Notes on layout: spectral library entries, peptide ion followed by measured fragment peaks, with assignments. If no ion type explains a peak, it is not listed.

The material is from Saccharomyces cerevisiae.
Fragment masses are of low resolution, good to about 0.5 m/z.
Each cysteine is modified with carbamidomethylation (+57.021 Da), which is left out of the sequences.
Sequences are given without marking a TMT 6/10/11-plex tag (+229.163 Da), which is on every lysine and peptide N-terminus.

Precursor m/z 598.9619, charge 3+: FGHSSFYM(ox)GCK
376.2 = 409 <y1>
452.2 = 333 <y5^2>
525.8 = 225 <y6^2>
528.2 = 494 <b7^2>
593.3 = 999 <y3>
740.3 = 395 <y4>
741.4 = 199 <y4+i>
892.5 = 226 <b6>
903.3 = 147 <y5>
1055.5 = 136 <b7>
Estimated confidence: 99%